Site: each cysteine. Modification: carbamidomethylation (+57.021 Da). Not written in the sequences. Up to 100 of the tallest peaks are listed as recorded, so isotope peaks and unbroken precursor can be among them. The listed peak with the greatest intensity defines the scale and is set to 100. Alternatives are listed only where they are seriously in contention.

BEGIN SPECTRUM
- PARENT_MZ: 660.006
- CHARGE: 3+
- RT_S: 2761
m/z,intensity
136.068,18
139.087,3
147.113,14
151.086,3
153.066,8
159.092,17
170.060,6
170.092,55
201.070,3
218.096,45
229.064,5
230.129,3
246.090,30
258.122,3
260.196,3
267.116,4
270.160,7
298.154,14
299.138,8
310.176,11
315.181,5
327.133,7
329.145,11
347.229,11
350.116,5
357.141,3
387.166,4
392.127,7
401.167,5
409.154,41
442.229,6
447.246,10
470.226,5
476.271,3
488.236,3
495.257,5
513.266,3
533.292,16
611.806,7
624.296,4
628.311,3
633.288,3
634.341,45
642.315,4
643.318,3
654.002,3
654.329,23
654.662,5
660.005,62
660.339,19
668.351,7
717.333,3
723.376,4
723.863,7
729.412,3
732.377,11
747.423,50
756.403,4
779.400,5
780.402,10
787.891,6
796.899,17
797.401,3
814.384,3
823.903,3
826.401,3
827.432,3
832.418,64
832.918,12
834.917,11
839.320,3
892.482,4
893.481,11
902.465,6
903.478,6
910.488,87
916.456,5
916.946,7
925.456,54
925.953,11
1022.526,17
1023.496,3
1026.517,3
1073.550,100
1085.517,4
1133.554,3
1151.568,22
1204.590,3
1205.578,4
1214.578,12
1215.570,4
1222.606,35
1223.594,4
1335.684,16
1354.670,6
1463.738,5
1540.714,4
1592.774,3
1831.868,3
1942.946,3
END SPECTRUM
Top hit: KWAEQLAEEIREGQYK
Posterior probability: 99%
Share of listed intensity explained: 47% | Backbone bonds with an ion: 14 of 15 | Neutral mass: 1976.996 Da
Peak annotations: 832.42 is y14²⁺ | 660.01 is prec³⁺ | 925.46 is y15²⁺ | 1222.61 is y10 | 654.33 is prec-NH3³⁺ | 1151.57 is y9 | 660.34 is prec³⁺+i | 1022.53 is y8 | 796.90 is y13²⁺ | 159.09 is W immonium | 1335.68 is y11 | 298.15 is b2-NH3 | 147.11 is y1 | 832.92 is y14²⁺+i | 834.92 is b14²⁺ | 732.38 is y12²⁺ | 893.48 is y7 | 310.18 is y2 | 925.95 is y15²⁺+i | 329.15 is internal AEQ | 447.25 is y7²⁺ | 780.40 is y6 | 668.35 is y11²⁺ | 611.81 is y10²⁺ | 723.86 is y12-NH3²⁺ | 916.95 is y15-NH3²⁺ | 442.23 is internal AEQL | 787.89 is y13-H2O²⁺ | 470.23 is b8-NH3²⁺ | 916.46 is b15²⁺ | 315.18 is b2 | 654.66 is prec-NH3³⁺+i | 1463.74 is y12 | 495.26 is y4 | 387.17 is internal WAE | 624.30 is y5 | 723.38 is y12-H2O²⁺ | 756.40 is b6 | 1205.58 is y10-NH3 | 1085.52 is b9 | 1204.59 is y10-H2O | 823.90 is y14-NH3²⁺ | 1592.77 is y13 | 797.40 is y13²⁺+i | 654.00 is prec-H2O³⁺ | 826.40 is b14-NH3²⁺ | 1133.55 is y9-H2O | 1831.87 is b15 | 827.43 is b7
Another precursor seems to contribute: NMYYITGESIK/2 at m/z 659.82, with 246.09 is b2 | 260.20 is y2 | 347.23 is y3 | 409.15 is b3 | 476.27 is y4 | 533.29 is y5 | 634.34 is y6 | 747.42 is y7 | 910.49 is y8 | 1073.55 is y9

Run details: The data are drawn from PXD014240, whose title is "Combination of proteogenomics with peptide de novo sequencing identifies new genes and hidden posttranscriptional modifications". Sampled organism(s): Sordaria macrospora. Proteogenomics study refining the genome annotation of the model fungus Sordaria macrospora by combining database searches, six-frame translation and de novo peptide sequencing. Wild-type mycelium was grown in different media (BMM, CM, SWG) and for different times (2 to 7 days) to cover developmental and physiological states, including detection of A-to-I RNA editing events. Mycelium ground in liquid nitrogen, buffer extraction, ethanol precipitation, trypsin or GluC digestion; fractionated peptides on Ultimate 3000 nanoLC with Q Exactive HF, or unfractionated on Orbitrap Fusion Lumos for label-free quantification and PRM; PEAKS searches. The sample: strain: R19027 (wild type); genotype: wild type; genome: PRJNA391581; material: mycelium; time: 7 days; medium: BMM liquid medium; method: trypsin digestion, pH 8. Enzyme used for proteolysis: trypsin.